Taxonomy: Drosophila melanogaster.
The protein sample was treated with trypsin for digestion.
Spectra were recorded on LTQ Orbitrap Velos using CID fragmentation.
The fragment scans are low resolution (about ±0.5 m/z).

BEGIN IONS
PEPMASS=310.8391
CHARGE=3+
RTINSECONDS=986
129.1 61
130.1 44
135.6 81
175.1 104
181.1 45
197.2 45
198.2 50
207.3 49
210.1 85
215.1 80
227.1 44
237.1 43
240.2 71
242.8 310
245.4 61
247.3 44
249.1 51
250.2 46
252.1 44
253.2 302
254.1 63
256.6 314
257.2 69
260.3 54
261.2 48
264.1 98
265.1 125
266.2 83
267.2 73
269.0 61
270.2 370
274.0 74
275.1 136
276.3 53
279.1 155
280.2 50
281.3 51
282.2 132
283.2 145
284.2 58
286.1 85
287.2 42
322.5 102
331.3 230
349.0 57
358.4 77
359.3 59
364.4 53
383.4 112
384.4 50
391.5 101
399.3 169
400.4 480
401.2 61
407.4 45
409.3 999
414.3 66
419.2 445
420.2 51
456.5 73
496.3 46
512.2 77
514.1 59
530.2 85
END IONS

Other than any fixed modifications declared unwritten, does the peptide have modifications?
No.

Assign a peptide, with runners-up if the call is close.
IRLEDER
Reliability: 0.98

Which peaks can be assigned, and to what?
y6²⁺ (409.3), y3 (419.2), b2 (270.2), b4²⁺ (256.6), b2-NH3 (253.2), y5²⁺ (331.3), y4²⁺ (275.1), b3 (383.4), y1 (175.1), y3²⁺ (210.1), y2-H2O (286.1), b2²⁺ (135.6), y3 isotope (420.2)